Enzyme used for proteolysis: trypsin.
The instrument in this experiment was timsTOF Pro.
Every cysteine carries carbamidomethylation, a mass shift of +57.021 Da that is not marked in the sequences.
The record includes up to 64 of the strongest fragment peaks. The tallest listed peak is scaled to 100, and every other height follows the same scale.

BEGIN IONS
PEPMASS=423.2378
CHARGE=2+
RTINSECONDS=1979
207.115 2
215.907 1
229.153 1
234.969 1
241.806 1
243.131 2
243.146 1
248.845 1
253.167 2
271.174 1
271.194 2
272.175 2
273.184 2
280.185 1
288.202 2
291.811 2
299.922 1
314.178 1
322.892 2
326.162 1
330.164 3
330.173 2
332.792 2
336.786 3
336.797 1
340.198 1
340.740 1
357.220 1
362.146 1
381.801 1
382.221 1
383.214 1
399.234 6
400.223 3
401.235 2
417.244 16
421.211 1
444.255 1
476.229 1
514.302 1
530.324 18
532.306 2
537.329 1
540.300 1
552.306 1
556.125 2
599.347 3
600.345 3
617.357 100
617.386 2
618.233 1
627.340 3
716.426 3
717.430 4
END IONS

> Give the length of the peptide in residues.
Its length is 7 residues.

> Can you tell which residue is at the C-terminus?
Arginine [R].

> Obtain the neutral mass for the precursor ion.
Computed: 844.461 Da. Method: (m/z − 1.00728) × 2.

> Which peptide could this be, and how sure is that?
EVSLEIR, very high, 99%

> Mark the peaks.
{"288.202": "y_2 +IR", "417.244": "y_3 +E", "530.324": "y_4 +L", "617.357": "y_5 +S", "716.426": "y_6 +V", "271.174": "y_2-NH3", "399.234": "y_3-H2O", "599.347": "y_5-H2O", "243.131": "int(LE)", "330.164": "int(SLE)"}